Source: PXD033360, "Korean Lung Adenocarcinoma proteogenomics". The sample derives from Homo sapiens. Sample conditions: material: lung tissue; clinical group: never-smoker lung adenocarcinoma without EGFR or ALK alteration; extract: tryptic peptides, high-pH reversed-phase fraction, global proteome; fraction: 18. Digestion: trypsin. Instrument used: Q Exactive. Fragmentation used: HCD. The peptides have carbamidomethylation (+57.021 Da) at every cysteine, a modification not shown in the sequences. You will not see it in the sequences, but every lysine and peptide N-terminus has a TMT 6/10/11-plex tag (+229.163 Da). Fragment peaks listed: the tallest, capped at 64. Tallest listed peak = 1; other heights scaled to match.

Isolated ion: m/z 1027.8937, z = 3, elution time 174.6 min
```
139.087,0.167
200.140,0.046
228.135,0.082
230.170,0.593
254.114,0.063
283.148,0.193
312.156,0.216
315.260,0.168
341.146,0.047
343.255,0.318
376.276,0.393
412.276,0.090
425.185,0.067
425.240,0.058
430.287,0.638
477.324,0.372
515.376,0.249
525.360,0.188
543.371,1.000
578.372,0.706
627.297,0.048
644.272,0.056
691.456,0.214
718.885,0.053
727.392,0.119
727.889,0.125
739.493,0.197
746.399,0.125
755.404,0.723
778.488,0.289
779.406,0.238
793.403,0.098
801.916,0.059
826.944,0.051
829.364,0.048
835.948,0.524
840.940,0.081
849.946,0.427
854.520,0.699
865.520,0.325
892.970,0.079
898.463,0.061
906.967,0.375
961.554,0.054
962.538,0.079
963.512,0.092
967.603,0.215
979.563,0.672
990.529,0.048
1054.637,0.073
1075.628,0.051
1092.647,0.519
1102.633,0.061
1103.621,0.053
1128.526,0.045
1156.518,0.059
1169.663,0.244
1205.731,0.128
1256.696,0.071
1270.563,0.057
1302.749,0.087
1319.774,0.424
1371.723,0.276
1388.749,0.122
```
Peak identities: {"int LN-CO": 200.140, "int LN": 228.135, "cleaved tag": 230.170, "int PVD": 312.156, "a1": 315.260, "b1": 343.255, "y1": 376.276, "b2-H2O": 412.276, "int IPVD": 425.240, "b2": 430.287, "y2": 477.324, "a3": 515.376, "b3-H2O": 525.360, "b3": 543.371, "y3": 578.372, "int PVDISD": 627.297, "y4": 691.456, "b5": 739.493, "y5": 778.488, "b6": 854.520, "y6": 865.520, "y7-H2O": 961.554, "y7-NH3": 962.538, "b7": 967.603, "y7": 979.563, "b8": 1054.637, "y8-NH3": 1075.628, "y8": 1092.647, "b9": 1169.663, "y9": 1205.731, "b10": 1256.696, "y10-NH3": 1302.749, "y10": 1319.774, "b11": 1371.723}
Peptide candidates:
- ISIPVDISDSDM(ox)MLNIINSSITTK 60%
- ISIPVDISDSDMM(ox)LNIINSSITTK 30%
From protein: T-complex protein 1 subunit gamma (CCT3, P49368) | Residues: 140-163